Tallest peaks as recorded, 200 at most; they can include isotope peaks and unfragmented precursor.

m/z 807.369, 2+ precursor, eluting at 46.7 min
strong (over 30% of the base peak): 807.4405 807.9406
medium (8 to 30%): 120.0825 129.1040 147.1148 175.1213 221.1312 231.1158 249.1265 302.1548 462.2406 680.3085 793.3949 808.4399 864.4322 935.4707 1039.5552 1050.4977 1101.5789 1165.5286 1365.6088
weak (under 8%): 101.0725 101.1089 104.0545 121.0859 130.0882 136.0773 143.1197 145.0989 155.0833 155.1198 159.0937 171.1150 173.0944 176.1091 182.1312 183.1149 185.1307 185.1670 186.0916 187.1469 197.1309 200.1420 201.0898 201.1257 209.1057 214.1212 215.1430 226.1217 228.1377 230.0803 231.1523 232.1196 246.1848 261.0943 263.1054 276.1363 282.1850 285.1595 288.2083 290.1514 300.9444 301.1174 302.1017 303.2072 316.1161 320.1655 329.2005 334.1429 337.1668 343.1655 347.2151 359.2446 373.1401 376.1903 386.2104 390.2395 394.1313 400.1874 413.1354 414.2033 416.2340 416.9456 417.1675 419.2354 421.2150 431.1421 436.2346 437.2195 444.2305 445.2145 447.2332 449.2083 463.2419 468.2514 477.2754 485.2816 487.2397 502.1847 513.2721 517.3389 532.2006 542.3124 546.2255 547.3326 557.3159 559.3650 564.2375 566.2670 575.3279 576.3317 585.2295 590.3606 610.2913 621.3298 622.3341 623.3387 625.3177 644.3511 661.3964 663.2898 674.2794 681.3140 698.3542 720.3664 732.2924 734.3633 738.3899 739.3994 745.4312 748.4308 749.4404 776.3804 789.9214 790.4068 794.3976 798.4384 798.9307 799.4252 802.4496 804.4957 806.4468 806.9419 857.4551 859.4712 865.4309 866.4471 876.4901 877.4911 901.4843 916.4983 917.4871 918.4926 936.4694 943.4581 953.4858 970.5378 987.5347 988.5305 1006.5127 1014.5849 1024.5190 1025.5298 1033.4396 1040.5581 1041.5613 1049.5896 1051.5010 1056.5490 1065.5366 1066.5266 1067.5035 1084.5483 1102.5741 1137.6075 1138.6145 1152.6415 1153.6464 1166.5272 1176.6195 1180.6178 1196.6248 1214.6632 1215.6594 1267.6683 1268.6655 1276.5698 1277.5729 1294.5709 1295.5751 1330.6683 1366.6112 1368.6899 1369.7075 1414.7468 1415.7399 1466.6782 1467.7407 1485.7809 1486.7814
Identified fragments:
- 120.0825: imm(F)
- 121.0859: imm(F) isotope
- 175.1213: y1
- 221.1312: a2
- 231.1158: b2-H2O
- 232.1196: b2-H2O isotope
- 249.1265: b2
- 290.1514: y2
- 302.1017: int DDA
- 302.1548: b3-H2O
- 316.1161: int AED
- 320.1655: b3
- 373.1401: int DDAA
- 417.1675: int TAED
- 421.2150: a4
- 437.2195: y3
- 449.2083: b4
- 546.2255: b5-H2O
- 564.2375: b5
- 566.2670: y4
- 680.3085: y5
- 681.3140: y5 isotope
- 732.2924: b7-H2O
- 793.3949: y6
- 794.3976: y6 isotope
- 864.4322: y7
- 865.4309: y7 isotope
- 935.4707: y8
- 936.4694: y8 isotope
- 1050.4977: y9
- 1051.5010: y9 isotope
- 1165.5286: y10
- 1166.5272: y10 isotope
- 1276.5698: y11-H2O
- 1277.5729: y11-H2O isotope
- 1294.5709: y11
- 1295.5751: y11 isotope
- 1365.6088: y12
- 1366.6112: y12 isotope
Top hit: FTAEDDAAINEFDR (99%)
Modifications: none
Molecular formula: C69H100N18O27
Matched intensity: 27%
Bonds covered: 12 of 13
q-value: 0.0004
Precursor neutral mass: 1612.723 Da
Termini: one end was not made by the enzyme
Order taken from the database: F1-T2

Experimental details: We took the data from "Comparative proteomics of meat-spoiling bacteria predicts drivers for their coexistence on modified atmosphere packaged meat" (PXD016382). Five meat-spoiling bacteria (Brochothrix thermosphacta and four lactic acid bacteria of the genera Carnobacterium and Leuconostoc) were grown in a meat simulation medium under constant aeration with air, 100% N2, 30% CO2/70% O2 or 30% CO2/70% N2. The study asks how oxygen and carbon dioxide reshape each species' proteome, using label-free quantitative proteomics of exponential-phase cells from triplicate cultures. Sample conditions: material: bacterial cells; medium: meat simulation medium; time: exponential growth phase. Protease: trypsin. Peptides were fragmented with HCD and the spectra were recorded on Q Exactive HF-X.